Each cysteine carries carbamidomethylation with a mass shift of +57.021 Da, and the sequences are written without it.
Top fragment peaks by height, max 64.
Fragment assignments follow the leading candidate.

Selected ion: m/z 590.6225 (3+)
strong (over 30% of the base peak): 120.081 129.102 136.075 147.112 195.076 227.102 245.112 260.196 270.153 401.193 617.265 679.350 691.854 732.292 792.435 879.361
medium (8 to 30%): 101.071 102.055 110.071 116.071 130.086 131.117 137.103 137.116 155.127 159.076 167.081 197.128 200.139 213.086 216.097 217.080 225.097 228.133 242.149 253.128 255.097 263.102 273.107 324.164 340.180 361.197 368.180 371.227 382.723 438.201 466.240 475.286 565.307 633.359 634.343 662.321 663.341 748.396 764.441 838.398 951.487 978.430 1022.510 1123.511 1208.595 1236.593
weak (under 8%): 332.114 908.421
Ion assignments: 101.07 (Imm-Q), 102.06 (Imm-E), 110.07 (Imm-H), 120.08 (Imm-F), 137.12 (y1-H2O), 155.13 (y1), 242.15 (b2), 253.13 (y2-NH3), 270.15 (y2), 324.16 (int. SHV), 340.18 (b6 2+), 401.19 (y3), 466.24 (b4), 565.31 (b5), 617.27 (y5), 662.32 (b6-NH3), 679.35 (b6), 732.29 (y6), 764.44 (a7), 792.44 (b7), 879.36 (y7), 978.43 (y8)
Top candidate: LQSHVNIVFDSEMDK(+8) (prob. 99%)
Mods: a heavy SILAC label on K15
Mass error: -5.0 ppm
Share of listed intensity explained: 42%
Bonds covered: 11 of 14
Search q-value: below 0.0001
Protein: DNA-directed RNA polymerase I subunit RPA1 (POLR1A, O95602)
Protein's organism: Homo sapiens
Measured neutral mass: 1768.846 Da
Residues whose order the peaks leave open: L1-Q2, S3-H4, S11-E12

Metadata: In terms of species, the sample is from Homo sapiens. Peptides were produced with trypsin as the protease. MS instrument: Q Exactive | fragmentation: HCD.